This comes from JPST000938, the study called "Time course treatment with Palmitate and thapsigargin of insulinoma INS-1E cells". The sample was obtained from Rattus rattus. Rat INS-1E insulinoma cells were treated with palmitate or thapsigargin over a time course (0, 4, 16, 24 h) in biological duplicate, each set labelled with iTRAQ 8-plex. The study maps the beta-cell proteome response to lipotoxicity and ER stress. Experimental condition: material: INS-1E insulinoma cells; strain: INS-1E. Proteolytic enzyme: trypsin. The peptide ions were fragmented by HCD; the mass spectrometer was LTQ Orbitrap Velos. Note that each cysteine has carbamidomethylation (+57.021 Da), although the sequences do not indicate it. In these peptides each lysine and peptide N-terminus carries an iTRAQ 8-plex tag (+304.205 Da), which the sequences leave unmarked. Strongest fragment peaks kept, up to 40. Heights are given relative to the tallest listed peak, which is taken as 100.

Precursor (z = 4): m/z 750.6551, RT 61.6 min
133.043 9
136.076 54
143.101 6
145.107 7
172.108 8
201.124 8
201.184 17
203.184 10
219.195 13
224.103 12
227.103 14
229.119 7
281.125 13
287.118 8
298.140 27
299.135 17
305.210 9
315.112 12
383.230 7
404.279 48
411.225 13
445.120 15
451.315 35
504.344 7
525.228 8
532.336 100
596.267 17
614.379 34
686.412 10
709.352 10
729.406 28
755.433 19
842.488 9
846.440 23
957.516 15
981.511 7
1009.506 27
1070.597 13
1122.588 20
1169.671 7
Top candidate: VQPGCYLPSNPEAIVLDIDYK
Confidence: 99%
Alternative assignments: none close
Elemental formula: C122[13C]14H215N31[15N]2O40S
Error: -0.7 ppm
Intensity explained: 82%
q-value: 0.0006
Fragment matches: imm. C(cam) 133.043, imm. Y 136.076, internal LD-CO 201.124, internal PE 227.103, internal LD 229.119, internal PSN-H2O 281.125, internal PEA 298.140, internal PSN 299.135, tag ion 305.210, internal PGC 315.112, b1 404.279, internal PEAI 411.225, y1 451.315, a2 504.344, internal PSNPE 525.228, b2 532.336, internal PSNPEA 596.267, y2 614.379, b4 686.412, y3 729.406, y4 842.488, b5 846.440, y5 957.516, a6 981.511, b6 1009.506, y6 1070.597, b7 1122.588, y7 1169.671